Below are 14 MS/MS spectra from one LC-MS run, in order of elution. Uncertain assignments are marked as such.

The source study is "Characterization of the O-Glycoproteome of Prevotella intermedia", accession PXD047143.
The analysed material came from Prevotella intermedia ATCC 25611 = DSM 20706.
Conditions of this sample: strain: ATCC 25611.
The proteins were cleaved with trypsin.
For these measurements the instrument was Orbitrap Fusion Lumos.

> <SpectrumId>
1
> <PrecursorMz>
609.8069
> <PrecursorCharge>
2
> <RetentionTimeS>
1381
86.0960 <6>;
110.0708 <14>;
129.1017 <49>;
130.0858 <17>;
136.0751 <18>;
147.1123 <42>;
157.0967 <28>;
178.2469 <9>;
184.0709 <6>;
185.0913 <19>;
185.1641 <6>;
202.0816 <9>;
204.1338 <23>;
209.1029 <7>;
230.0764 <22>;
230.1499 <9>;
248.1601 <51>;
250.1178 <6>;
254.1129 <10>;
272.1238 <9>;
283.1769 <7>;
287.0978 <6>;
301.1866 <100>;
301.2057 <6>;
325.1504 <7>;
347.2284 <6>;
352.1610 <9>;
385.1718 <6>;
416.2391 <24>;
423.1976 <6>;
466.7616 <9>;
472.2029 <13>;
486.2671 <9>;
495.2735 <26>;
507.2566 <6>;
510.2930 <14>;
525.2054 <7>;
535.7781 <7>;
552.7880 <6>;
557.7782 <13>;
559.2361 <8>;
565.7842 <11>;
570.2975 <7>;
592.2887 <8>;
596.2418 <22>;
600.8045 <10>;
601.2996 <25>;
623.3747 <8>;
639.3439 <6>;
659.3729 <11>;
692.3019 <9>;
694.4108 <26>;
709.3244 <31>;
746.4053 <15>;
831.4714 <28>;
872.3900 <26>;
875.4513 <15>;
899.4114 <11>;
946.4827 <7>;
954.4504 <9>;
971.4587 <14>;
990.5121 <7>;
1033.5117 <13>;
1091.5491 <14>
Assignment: NN(+0.98)GTHAIYVTK
Posterior probability: 0.95
Precursor error: -3.9 ppm
Matched intensity: 56%
Peaks accounted for: imm L/I at 86.0960 | imm H at 110.0708 | y1-H2O at 129.1017 | y1-NH3 at 130.0858 | imm Y at 136.0751 | y1 at 147.1123 | a2 at 202.0816 | HA internal at 209.1029 | b2 at 230.0764 | y2-H2O at 230.1499 | y2 at 248.1601 | b3 at 287.0978 | y3 at 347.2284 | y7^2 at 416.2391 | y8^2 at 466.7616 | y9-H2O^2 at 486.2671 | y9^2 at 495.2735 | y4 at 510.2930 | b5 at 525.2054 | y10^2 at 552.7880 | b6 at 596.2418 | parent-H2O^2 at 600.8045 | parent-NH3^2 at 601.2996 | y5 at 623.3747 | b7-NH3 at 692.3019 | y6 at 694.4108 | b7 at 709.3244 | y7 at 831.4714 | b8 at 872.3900 | b9 at 971.4587

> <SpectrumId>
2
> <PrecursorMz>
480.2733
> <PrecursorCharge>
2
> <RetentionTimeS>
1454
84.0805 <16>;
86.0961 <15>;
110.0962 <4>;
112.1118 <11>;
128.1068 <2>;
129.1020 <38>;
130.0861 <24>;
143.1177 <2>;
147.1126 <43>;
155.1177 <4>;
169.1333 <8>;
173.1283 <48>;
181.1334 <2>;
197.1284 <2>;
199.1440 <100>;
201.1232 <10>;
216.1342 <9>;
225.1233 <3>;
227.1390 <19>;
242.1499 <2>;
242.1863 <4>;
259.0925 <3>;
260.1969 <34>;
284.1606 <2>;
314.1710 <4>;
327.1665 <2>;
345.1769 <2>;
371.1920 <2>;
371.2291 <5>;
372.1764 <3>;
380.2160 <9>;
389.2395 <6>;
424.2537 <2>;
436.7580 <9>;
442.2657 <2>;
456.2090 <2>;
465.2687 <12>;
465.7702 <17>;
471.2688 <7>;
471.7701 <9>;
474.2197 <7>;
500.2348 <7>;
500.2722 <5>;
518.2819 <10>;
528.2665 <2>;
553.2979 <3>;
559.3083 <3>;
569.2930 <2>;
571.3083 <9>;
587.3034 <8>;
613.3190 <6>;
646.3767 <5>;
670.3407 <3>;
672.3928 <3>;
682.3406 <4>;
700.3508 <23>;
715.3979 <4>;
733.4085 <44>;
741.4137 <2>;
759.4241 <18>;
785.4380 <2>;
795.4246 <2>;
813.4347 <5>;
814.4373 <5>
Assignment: no confident match

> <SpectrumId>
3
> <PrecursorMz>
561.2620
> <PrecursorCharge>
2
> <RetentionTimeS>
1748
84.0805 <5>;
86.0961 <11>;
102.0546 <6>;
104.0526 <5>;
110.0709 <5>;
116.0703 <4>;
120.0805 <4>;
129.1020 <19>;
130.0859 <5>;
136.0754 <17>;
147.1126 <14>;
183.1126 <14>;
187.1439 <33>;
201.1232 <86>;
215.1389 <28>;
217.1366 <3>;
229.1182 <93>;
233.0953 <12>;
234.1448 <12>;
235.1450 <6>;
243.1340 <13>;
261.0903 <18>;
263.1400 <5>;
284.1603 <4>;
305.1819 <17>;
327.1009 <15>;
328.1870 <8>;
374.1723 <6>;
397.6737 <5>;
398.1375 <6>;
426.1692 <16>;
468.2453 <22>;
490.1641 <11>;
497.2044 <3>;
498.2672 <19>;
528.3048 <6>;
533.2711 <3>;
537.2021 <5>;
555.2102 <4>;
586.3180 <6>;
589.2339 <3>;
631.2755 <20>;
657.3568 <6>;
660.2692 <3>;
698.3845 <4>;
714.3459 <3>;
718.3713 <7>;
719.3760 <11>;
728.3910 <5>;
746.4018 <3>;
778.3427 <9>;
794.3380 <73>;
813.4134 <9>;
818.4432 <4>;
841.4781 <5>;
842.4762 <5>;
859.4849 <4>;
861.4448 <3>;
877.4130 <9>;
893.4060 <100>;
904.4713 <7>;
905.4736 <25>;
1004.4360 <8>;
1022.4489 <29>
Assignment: VEVYM(+31.99)YASK
Posterior probability: 0.90
Precursor error: -1.4 ppm
Matched intensity: 66%
Peaks accounted for: imm K-NH3 at 84.0805 | imm E at 102.0546 | imm M at 104.0526 | y1-H2O at 129.1020 | y1-NH3 at 130.0859 | imm Y at 136.0754 | y1 at 147.1126 | a2 at 201.1232 | b2 at 229.1182 | y2 at 234.1448 | VY-CO internal at 235.1450 | VY internal at 263.1400 | y3 at 305.1819 | YM(+31.99) internal at 327.1009 | b3 at 328.1870 | y6^2 at 397.6737 | M(+31.99)YA internal at 398.1375 | VYM(+31.99) internal at 426.1692 | y4 at 468.2453 | YM(+31.99)Y internal at 490.1641 | EVYM(+31.99) internal at 555.2102 | VYM(+31.99)Y internal at 589.2339 | y5 at 631.2755 | y6 at 794.3380 | y7 at 893.4060 | y8-H2O at 1004.4360 | y8 at 1022.4489

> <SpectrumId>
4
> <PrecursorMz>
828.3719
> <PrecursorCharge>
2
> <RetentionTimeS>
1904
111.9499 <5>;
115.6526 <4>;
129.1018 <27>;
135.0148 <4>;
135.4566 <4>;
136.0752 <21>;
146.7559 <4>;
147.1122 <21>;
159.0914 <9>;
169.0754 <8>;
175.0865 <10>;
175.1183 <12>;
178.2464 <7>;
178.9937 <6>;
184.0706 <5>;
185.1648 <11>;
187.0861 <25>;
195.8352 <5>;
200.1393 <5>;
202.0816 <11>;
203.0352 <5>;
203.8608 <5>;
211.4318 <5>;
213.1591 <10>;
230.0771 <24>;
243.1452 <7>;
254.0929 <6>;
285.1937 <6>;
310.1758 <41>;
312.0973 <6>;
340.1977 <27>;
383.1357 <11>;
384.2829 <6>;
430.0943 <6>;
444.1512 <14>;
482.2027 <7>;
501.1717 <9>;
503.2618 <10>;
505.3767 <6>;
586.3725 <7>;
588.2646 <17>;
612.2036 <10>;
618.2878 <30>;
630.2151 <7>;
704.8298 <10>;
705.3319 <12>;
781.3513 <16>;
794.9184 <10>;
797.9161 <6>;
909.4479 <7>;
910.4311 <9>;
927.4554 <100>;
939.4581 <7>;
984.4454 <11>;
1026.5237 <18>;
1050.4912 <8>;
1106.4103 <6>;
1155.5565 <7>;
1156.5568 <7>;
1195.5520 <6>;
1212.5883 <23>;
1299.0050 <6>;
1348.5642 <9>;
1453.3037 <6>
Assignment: (+27.99)-NDWGEVPNKYDYK
Posterior probability: 0.65
Peaks accounted for: y1-H2O at 129.1018 | imm Y at 136.0752 | y1 at 147.1122 | imm W at 159.0914 | a2 at 230.0771 | NK internal at 243.1452 | y2 at 310.1758 | PNK internal at 340.1977 | b3 at 444.1512 | b4 at 501.1717 | PNKY internal at 503.2618 | y4 at 588.2646 | b5-H2O at 612.2036 | PNKYD internal at 618.2878 | b5 at 630.2151 | PNKYDY internal at 781.3513 | y7-H2O at 909.4479 | y7-NH3 at 910.4311 | y7 at 927.4554 | y8 at 1026.5237 | y9 at 1155.5565 | y9 iso1 at 1156.5568 | y10-NH3 at 1195.5520 | y10 at 1212.5883

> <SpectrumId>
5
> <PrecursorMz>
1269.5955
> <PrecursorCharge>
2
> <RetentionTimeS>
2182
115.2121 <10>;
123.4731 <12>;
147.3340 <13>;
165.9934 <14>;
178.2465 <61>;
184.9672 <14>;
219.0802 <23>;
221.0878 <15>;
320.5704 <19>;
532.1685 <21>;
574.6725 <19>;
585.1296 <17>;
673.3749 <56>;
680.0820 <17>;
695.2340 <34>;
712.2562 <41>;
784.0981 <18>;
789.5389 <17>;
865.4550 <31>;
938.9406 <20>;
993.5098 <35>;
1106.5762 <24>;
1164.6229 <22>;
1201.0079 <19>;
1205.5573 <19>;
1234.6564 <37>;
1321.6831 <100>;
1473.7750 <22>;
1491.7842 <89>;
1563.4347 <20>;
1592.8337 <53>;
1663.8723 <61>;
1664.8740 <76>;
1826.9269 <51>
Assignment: SMSENYYATGLSAGIQSSW(+15.99)RVSK
Posterior probability: 0.20
Next best: SMSENYYATGISAGIQSSW(+15.99)RVSK, probability 0.20
Peaks accounted for, taking the likeliest candidate: b2 at 219.0802 | b5-NH3 at 532.1685 | y5-H2O at 673.3749 | b6-NH3 at 695.2340 | b6 at 712.2562 | y7 at 865.4550 | y8 at 993.5098 | y9 at 1106.5762 | y11 at 1234.6564 | y12 at 1321.6831 | y14-H2O at 1473.7750 | y14 at 1491.7842 | y15 at 1592.8337 | y16 at 1663.8723 | y16 iso1 at 1664.8740 | y17 at 1826.9269

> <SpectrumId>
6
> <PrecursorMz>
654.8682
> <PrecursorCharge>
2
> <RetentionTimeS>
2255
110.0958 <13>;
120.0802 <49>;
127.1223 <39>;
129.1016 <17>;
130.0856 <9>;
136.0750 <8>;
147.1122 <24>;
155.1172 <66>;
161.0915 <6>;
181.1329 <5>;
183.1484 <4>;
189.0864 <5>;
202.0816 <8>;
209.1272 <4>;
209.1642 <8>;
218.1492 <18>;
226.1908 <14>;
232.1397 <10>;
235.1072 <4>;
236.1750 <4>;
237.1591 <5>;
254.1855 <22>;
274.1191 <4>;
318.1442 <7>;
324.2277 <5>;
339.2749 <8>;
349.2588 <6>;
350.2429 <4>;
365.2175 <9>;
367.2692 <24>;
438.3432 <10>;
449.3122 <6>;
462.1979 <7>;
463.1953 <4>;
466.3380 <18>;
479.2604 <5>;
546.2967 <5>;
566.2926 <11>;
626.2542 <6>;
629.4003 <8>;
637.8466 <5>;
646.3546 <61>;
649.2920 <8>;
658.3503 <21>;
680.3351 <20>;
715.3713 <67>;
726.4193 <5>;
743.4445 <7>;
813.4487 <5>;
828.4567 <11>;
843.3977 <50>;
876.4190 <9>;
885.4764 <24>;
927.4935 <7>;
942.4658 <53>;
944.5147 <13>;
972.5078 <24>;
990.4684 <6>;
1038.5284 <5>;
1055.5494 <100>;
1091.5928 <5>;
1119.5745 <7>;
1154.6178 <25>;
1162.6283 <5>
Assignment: (+26.02)-KVIVYNSNFAK
Posterior probability: 0.90
Precursor error: -1.5 ppm
Matched intensity: 74%
Peaks accounted for: imm F at 120.0802 | a1 at 127.1223 | y1-H2O at 129.1016 | y1-NH3 at 130.0856 | imm Y at 136.0750 | y1 at 147.1122 | b1 at 155.1172 | NS internal at 202.0816 | y2 at 218.1492 | a2 at 226.1908 | b2-H2O at 236.1750 | b2-NH3 at 237.1591 | b2 at 254.1855 | a3 at 339.2749 | b3-H2O at 349.2588 | b3-NH3 at 350.2429 | y3 at 365.2175 | b3 at 367.2692 | a4 at 438.3432 | b4-NH3 at 449.3122 | NSNF internal at 463.1953 | b4 at 466.3380 | y4 at 479.2604 | b9^2 at 546.2967 | y5 at 566.2926 | b5 at 629.4003 | parent-NH3^2 at 646.3546 | y6 at 680.3351 | b6-NH3 at 726.4193 | b6 at 743.4445 | b7-NH3 at 813.4487 | y7 at 843.3977 | b8-NH3 at 927.4935 | y8 at 942.4658 | b8 at 944.5147 | y9-NH3 at 1038.5284 | y9 at 1055.5494 | b9 at 1091.5928 | y10 at 1154.6178 | b10 at 1162.6283

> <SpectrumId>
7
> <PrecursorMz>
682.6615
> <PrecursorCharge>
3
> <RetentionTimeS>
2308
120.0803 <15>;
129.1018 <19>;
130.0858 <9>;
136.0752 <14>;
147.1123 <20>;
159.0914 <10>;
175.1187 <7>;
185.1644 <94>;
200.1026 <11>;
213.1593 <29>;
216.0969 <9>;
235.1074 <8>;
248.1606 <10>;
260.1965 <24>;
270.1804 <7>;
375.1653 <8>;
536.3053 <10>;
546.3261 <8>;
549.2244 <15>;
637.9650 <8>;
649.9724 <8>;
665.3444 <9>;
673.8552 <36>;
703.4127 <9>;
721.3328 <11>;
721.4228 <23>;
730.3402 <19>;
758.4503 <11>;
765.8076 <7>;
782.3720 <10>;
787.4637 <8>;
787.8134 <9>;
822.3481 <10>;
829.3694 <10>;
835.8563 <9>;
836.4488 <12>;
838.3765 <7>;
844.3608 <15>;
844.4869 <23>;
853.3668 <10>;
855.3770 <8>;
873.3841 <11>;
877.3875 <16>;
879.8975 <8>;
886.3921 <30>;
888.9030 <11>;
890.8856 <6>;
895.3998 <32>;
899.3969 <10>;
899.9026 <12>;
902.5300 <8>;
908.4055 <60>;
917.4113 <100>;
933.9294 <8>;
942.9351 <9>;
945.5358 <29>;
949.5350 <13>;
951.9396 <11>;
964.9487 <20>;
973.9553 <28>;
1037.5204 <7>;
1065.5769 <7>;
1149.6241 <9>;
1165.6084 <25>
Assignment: VLGTTDGAQTDLDGKFELK and a calcium ion in place of two protons (+37.947 Da), position not fixed by the fragments
Posterior probability: 0.90
Peaks accounted for: imm F at 120.0803 | y1-H2O at 129.1018 | y1-NH3 at 130.0858 | y1 at 147.1123 | a2 at 185.1644 | AQ internal at 200.1026 | b2 at 213.1593 | y2 at 260.1965 | b3 at 270.1804 | y4 at 536.3053 | y12-H2O^2 at 673.8552 | y6-H2O at 703.4127 | y6 at 721.4228 | b16^2 at 829.3694 | y7 at 836.4488 | y15^2 at 838.3765 | y16-H2O^2 at 879.8975 | y16^2 at 888.9030 | y17-H2O^2 at 908.4055 | y17^2 at 917.4113 | y8 at 949.5350 | y18-H2O^2 at 964.9487 | y18^2 at 973.9553 | y10 at 1165.6084

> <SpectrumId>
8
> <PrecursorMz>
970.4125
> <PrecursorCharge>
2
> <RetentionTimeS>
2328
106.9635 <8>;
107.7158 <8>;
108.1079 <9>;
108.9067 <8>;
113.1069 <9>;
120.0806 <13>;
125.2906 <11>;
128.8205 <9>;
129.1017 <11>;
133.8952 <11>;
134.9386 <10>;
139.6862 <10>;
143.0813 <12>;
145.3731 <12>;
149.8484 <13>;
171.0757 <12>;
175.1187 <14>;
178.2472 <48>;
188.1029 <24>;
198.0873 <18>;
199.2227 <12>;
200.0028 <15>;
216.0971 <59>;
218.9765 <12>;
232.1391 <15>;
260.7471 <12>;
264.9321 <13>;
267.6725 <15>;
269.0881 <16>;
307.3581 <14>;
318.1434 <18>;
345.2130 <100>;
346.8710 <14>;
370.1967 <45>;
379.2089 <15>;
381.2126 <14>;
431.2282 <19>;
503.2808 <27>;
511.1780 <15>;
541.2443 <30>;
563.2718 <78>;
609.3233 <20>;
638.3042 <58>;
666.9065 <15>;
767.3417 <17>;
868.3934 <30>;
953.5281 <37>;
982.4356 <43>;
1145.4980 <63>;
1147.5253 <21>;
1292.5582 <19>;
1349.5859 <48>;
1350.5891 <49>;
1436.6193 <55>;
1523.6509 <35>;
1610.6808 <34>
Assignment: NTNSSSGFYNTEGW(+15.99)FGR
Posterior probability: 0.75
Peaks accounted for: imm F at 120.0806 | y1 at 175.1187 | a2 at 188.1029 | b2-H2O at 198.0873 | b2 at 216.0971 | y2 at 232.1391 | y3 at 379.2089 | y4-H2O at 563.2718 | y5 at 638.3042 | y6 at 767.3417 | y7 at 868.3934 | y8 at 982.4356 | y9 at 1145.4980 | y10 at 1292.5582 | y11 at 1349.5859 | y11 iso1 at 1350.5891 | y12 at 1436.6193 | y13 at 1523.6509 | y14 at 1610.6808

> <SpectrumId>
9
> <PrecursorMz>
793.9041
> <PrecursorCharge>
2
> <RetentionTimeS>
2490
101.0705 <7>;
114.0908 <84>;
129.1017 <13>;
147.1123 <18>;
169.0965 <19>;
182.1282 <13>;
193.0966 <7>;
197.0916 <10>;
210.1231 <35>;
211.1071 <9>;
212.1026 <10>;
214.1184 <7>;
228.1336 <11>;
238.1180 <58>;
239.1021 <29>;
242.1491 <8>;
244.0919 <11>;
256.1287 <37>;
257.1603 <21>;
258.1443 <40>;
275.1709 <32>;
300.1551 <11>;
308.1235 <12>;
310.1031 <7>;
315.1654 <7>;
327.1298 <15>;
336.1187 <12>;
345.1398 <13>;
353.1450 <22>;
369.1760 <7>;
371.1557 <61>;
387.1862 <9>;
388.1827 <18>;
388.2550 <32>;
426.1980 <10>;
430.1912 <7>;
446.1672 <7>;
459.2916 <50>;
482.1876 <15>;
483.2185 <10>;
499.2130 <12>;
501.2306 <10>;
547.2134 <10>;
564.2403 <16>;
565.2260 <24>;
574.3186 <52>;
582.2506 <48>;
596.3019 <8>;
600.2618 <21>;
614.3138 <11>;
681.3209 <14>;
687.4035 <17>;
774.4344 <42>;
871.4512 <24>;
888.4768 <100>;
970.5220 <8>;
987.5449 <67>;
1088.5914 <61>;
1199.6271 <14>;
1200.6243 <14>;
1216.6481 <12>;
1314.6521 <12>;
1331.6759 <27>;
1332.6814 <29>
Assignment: (+42.01)-VNDQTVNSIDALQK
Posterior probability: 0.25
Peaks accounted for: imm Q at 101.0705 | a1 at 114.0908 | y1-H2O at 129.1017 | y1 at 147.1123 | VN internal at 214.1184 | a2 at 228.1336 | b2-H2O at 238.1180 | b2-NH3 at 239.1021 | LQ internal at 242.1491 | DQ internal at 244.0919 | b2 at 256.1287 | y2-H2O at 257.1603 | y2-NH3 at 258.1443 | y2 at 275.1709 | IDA internal at 300.1551 | TVN internal at 315.1654 | DQT-H2O internal at 327.1298 | DQT internal at 345.1398 | b3-H2O at 353.1450 | b3 at 371.1557 | SIDA internal at 387.1862 | y3 at 388.2550 | NSID internal at 430.1912 | y4 at 459.2916 | b4-NH3 at 482.1876 | b4 at 499.2130 | y5 at 574.3186 | b5-H2O at 582.2506 | b5 at 600.2618 | b6-H2O at 681.3209 | y6 at 687.4035 | y7 at 774.4344 | y8-NH3 at 871.4512 | y8 at 888.4768 | y9-NH3 at 970.5220 | y9 at 987.5449 | y10 at 1088.5914 | y11-NH3 at 1199.6271 | y11-NH3 iso1 at 1200.6243 | y11 at 1216.6481 | y12-NH3 at 1314.6521 | y12 at 1331.6759 | y12 iso1 at 1332.6814

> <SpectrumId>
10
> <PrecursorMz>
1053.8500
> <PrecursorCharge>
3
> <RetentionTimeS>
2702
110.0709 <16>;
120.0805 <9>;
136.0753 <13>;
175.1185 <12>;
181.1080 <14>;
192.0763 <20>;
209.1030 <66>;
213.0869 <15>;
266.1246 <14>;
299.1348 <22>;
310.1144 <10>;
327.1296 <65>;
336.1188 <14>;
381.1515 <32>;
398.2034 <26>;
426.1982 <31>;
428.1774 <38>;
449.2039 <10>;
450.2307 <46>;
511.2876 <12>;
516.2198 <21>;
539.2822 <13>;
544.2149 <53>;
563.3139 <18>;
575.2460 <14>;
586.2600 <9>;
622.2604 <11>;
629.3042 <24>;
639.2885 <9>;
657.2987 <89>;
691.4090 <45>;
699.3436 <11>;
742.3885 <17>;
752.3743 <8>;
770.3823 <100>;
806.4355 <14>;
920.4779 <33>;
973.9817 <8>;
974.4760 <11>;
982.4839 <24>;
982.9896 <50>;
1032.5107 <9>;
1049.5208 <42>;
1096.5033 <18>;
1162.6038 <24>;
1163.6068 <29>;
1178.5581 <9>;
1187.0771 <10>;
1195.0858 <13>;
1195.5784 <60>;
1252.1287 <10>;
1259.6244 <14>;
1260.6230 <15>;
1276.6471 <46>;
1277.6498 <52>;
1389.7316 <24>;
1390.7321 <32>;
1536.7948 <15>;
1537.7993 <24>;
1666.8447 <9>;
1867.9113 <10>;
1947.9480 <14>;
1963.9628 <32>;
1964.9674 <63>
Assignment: AHGDYILPDNVPSNEFLNLENDKISTSR picked at isotope +1
Posterior probability: 0.90
Matched intensity: 91%
Protein: Methionine--tRNA ligase (metG, A0A2M8TIC0)
Peaks accounted for: imm H at 110.0709 | imm F at 120.0805 | imm Y at 136.0753 | y1 at 175.1185 | a2 at 181.1080 | b2 at 209.1030 | PD internal at 213.0869 | b3 at 266.1246 | PSN internal at 299.1348 | HGD internal at 310.1144 | PDN internal at 327.1296 | GDY internal at 336.1188 | b4 at 381.1515 | NVPS internal at 398.2034 | PDNV internal at 426.1982 | PSNE internal at 428.1774 | GDYI internal at 449.2039 | y4 at 450.2307 | a5 at 516.2198 | b5 at 544.2149 | y5 at 563.3139 | PSNEF internal at 575.2460 | a6 at 629.3042 | b6-H2O at 639.2885 | b6 at 657.2987 | y6 at 691.4090 | a7 at 742.3885 | b7-H2O at 752.3743 | b7 at 770.3823 | y7 at 806.4355 | y8 at 920.4779 | y17-NH3^2 at 973.9817 | y17-NH3^2 iso1 at 974.4760 | y17^2 at 982.4839 | y17^2 iso1 at 982.9896 | y9 at 1049.5208 | b10 at 1096.5033 | y10 at 1162.6038 | y10 iso1 at 1163.6068 | y21^2 at 1195.0858 | b11 at 1195.5784 | y11-NH3 at 1259.6244 | y11-NH3 iso1 at 1260.6230 | y11 at 1276.6471 | y11 iso1 at 1277.6498 | y12 at 1389.7316 | y12 iso1 at 1390.7321 | y13 at 1536.7948 | y13 iso1 at 1537.7993 | y17 at 1963.9628 | y17 iso1 at 1964.9674

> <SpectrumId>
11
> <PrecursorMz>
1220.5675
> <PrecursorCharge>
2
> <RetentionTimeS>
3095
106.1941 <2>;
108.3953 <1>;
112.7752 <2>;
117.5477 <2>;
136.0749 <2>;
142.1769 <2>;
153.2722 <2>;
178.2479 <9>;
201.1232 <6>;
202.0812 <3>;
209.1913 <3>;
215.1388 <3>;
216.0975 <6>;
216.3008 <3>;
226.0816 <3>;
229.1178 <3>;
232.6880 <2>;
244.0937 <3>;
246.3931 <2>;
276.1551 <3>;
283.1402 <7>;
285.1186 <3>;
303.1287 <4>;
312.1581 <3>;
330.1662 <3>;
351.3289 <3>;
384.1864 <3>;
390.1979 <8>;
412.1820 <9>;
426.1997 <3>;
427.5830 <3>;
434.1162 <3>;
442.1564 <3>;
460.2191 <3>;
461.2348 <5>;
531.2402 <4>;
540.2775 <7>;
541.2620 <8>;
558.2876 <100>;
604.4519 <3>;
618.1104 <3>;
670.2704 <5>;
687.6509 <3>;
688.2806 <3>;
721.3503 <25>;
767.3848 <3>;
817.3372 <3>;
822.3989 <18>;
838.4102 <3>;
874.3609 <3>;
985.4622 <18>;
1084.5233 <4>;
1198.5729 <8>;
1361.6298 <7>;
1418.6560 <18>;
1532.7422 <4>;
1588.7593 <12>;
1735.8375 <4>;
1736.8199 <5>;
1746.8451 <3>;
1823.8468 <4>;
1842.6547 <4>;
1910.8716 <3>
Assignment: N(+0.98)LTNSSSFGLGYNVYTYPANEK
Posterior probability: 0.98
Precursor error: -1.1 ppm
Matched intensity: 77%
Peaks accounted for: imm Y at 136.0749 | a2 at 201.1232 | NS internal at 202.0812 | LT internal at 215.1388 | TN internal at 216.0975 | NE-H2O internal at 226.0816 | b2 at 229.1178 | NE internal at 244.0937 | y2 at 276.1551 | PAN internal at 283.1402 | TNS-H2O internal at 285.1186 | TNS internal at 303.1287 | b3-H2O at 312.1581 | b3 at 330.1662 | y3 at 390.1979 | PANE internal at 412.1820 | b4-H2O at 426.1997 | y4 at 461.2348 | b5 at 531.2402 | y5-H2O at 540.2775 | y5-NH3 at 541.2620 | y5 at 558.2876 | b7-NH3 at 688.2806 | y6 at 721.3503 | y7 at 822.3989 | y8 at 985.4622 | y9 at 1084.5233 | y10 at 1198.5729 | y11 at 1361.6298 | y12 at 1418.6560 | y14 at 1588.7593 | y15 at 1735.8375

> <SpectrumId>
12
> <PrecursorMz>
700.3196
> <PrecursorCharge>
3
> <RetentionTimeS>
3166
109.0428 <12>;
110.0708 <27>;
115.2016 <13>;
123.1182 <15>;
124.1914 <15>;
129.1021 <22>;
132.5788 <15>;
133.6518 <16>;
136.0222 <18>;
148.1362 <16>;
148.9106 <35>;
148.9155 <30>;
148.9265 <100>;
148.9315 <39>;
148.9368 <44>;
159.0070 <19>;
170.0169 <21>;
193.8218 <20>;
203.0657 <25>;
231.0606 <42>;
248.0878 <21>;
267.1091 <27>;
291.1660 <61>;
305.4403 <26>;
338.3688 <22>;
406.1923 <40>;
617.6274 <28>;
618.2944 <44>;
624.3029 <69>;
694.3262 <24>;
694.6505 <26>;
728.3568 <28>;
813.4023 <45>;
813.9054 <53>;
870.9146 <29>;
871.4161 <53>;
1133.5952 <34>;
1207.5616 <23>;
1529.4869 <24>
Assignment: DDQDGLAHLLEHMAFN(+0.98)GSK
Posterior probability: 0.90
Precursor error: -2.7 ppm
Matched intensity: 46%
Peaks accounted for: imm H at 110.0708 | y1-H2O at 129.1021 | a2 at 203.0657 | b2 at 231.0606 | y3 at 291.1660 | y4 at 406.1923 | y6 at 624.3029 | parent-H2O^3 at 694.3262 | parent-NH3^3 at 694.6505 | y13^2 at 728.3568 | y15^2 at 813.4023 | y15^2 iso1 at 813.9054 | y16^2 at 870.9146 | y16^2 iso1 at 871.4161 | b11 at 1207.5616

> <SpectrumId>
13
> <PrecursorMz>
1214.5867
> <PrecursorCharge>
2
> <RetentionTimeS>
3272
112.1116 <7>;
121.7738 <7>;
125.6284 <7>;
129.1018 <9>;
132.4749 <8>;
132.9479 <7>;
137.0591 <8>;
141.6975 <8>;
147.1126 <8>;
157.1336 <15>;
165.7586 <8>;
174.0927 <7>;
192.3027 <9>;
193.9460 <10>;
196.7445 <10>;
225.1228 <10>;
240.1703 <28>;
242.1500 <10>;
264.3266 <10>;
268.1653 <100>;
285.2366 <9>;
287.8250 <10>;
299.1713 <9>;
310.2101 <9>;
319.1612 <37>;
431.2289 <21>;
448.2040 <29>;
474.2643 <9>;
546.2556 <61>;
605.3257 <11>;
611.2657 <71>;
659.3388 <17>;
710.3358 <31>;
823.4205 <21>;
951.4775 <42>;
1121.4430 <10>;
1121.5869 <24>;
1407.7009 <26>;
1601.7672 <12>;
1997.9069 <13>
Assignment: (+26.02)-IQYDLNTM(+15.99)GTQGLGALVYEGDK
Posterior probability: 0.85
Precursor error: -1.6 ppm
Matched intensity: 73%
Peaks accounted for: a1 at 112.1116 | y1-H2O at 129.1018 | y1 at 147.1126 | a2 at 240.1703 | LGA internal at 242.1500 | b2 at 268.1653 | QGL internal at 299.1713 | y3 at 319.1612 | b3 at 431.2289 | y4 at 448.2040 | b4 at 546.2556 | y5 at 611.2657 | b5 at 659.3388 | y6 at 710.3358 | y7 at 823.4205 | y9 at 951.4775 | y11 at 1121.5869 | y14 at 1407.7009

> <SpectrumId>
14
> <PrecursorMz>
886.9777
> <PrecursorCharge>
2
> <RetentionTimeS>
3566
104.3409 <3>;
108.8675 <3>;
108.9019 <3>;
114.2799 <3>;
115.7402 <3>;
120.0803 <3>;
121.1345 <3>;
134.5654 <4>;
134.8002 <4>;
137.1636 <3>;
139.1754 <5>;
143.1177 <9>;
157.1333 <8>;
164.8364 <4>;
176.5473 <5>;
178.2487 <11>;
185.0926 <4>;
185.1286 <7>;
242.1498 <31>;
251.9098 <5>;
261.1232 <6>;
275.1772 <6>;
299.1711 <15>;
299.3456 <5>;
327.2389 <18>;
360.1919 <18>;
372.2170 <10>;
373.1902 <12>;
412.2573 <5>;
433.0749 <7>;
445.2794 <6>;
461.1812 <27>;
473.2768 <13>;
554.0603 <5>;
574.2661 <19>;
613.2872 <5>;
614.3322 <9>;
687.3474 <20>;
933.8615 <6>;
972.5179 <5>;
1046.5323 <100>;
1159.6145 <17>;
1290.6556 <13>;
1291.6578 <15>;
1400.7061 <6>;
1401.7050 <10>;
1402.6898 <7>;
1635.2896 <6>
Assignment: ALGIQMIPYVLIC(+57.02)D(-18.01)GK
Posterior probability: 0.90
Precursor error: +2.5 ppm
Matched intensity: 69%
Peaks accounted for: a2 at 157.1333 | b2 at 185.1286 | b3 at 242.1498 | PY internal at 261.1232 | GIQ internal at 299.1711 | PYV internal at 360.1919 | IQM internal at 373.1902 | LGIQ internal at 412.2573 | y4 at 461.1812 | IPYV internal at 473.2768 | y5 at 574.2661 | b6 at 614.3322 | y6 at 687.3474 | y9 at 1046.5323 | y10 at 1159.6145 | y11 at 1290.6556 | y11 iso1 at 1291.6578 | y12-H2O at 1400.7061 | y12-H2O iso1 at 1401.7050